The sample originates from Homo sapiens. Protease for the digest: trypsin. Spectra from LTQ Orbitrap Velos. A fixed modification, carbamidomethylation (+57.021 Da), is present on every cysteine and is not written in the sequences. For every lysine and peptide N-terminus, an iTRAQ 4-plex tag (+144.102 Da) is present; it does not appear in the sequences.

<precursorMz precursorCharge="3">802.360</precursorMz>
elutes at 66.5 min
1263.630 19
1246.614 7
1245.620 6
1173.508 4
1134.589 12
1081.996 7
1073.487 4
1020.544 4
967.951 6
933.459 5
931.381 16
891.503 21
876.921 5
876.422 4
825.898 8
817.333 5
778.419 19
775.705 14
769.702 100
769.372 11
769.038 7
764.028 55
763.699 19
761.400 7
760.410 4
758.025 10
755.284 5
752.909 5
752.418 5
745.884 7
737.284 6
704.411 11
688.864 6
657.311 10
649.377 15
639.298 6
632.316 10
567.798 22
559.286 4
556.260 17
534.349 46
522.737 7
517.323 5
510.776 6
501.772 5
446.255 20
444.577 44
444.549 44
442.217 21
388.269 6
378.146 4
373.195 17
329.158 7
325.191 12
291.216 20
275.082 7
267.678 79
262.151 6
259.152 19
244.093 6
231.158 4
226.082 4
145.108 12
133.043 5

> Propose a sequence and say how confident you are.
NNS[Phospho]NTCNIENELEDSRK
Estimated confidence: secure
Other candidates: none

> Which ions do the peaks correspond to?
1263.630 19 [y9]
1246.614 7 [y9-NH3]
1245.620 6 [y9-H2O]
1173.508 4 [b9-H3PO4]
1134.589 12 [y8]
1081.996 7 [?]
1073.487 4 [?]
1020.544 4 [y7]
967.951 6 [y15-H3PO4 2+]
933.459 5 [?]
931.381 16 [b7-H3PO4]
891.503 21 [y6]
876.921 5 [y13 2+ isotope]
876.422 4 [y13 2+]
825.898 8 [y12 2+]
817.333 5 [b6-H3PO4]
778.419 19 [y5]
775.705 14 [?]
769.702 100 [parent-H3PO4 3+]
769.372 11 [?]
769.038 7 [?]
764.028 55 [?]
763.699 19 [?]
761.400 7 [?]
760.410 4 [y5-H2O]
758.025 10 [?]
755.284 5 [b5]
752.909 5 [?]
752.418 5 [?]
745.884 7 [y11 2+]
737.284 6 [?]
704.411 11 [?]
688.864 6 [y10 2+]
657.311 10 [b5-H3PO4]
649.377 15 [y4]
639.298 6 [?]
632.316 10 [y9 2+]
567.798 22 [y8 2+]
559.286 4 [y8-NH3 2+]
556.260 17 [b4-H3PO4]
534.349 46 [y3]
522.737 7 [?]
517.323 5 [y3-NH3]
510.776 6 [y7 2+]
501.772 5 [y7-H2O 2+]
446.255 20 [y6 2+]
444.577 44 [?]
444.549 44 [?]
442.217 21 [b3-H3PO4]
388.269 6 [?]
378.146 4 [?]
373.195 17 [b2]
329.158 7 [?]
325.191 12 [y4 2+]
291.216 20 [y1]
275.082 7 [internal CN]
267.678 79 [y3 2+]
262.151 6 [?]
259.152 19 [b1]
244.093 6 [internal EN]
231.158 4 [a1]
226.082 4 [internal EN-H2O]
145.108 12 [whole tag]
133.043 5 [imm(C(cam))]

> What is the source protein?
ATPase family AAA domain-containing protein 2 (ATAD2, Q6PL18), residues 1241 to 1257.

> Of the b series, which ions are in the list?
b1, b2 and b5.

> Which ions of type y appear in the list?
y1, y3, y4, y5, y6, y7, y8, y9, y10, y11, y12 and y13.